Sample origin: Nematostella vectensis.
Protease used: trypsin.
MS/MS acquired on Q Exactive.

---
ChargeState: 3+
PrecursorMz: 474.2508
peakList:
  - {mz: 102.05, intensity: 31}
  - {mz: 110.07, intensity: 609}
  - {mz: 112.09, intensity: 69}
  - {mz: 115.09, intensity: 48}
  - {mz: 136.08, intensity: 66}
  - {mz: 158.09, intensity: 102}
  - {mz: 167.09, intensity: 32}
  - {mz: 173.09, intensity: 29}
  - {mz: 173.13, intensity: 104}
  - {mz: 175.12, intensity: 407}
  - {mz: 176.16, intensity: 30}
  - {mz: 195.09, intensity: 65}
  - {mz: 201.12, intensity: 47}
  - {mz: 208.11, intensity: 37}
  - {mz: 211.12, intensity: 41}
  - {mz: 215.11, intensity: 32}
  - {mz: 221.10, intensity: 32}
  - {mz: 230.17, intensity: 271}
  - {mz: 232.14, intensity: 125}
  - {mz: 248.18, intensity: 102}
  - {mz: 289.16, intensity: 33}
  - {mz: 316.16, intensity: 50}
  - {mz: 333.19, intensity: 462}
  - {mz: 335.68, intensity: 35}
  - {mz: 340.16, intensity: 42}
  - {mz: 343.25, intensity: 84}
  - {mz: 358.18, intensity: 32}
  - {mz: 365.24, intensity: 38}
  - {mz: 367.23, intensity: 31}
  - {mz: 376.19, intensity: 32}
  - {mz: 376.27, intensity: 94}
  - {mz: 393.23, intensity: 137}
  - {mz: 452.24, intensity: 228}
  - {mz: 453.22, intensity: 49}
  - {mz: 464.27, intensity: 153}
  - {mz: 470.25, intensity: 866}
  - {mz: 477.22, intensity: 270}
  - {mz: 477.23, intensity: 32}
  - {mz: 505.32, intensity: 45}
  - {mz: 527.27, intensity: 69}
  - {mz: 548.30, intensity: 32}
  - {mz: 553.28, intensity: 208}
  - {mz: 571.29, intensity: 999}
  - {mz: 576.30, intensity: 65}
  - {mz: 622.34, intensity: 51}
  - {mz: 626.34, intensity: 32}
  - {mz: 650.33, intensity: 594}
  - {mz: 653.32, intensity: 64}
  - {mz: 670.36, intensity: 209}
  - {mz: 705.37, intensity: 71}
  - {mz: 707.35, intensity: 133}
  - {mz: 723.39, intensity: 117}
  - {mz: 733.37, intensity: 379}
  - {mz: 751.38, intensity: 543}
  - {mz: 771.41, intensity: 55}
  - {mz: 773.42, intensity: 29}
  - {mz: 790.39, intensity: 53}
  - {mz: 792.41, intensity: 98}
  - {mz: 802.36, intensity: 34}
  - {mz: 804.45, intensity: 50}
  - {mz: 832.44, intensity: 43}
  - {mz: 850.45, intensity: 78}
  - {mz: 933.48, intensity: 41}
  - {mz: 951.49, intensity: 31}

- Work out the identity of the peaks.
    175.12 y1
  232.14 y2
  333.19 y3
  470.25 y4
  571.29 y5
  670.36 y6
  335.68 y6^2
  771.41 y7
  393.23 b1
  464.27 b2
  650.33 b4
  751.38 b5
  850.45 b6
  951.49 b7
  158.09 y1-NH3
  215.11 y2-NH3
  316.16 y3-NH3
  452.24 y4-H2O
  453.22 y4-NH3
  553.28 y5-H2O
  733.37 b5-H2O
  832.44 b6-H2O
  933.48 b7-H2O
  365.24 a1
  622.34 a4
  723.39 a5
  173.09 AT internal
  173.13 TV-CO internal
  201.12 TV internal
  340.16 THT internal
  110.07 immonium H
  112.09 immonium R-NH3
  136.08 immonium Y
  230.17 tag ion

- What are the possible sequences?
  * [TMT6plex]-YADATVTHTGR (0.99)

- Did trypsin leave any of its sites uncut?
  There are none.

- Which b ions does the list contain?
  b1, b2, b4, b5, b6 and b7.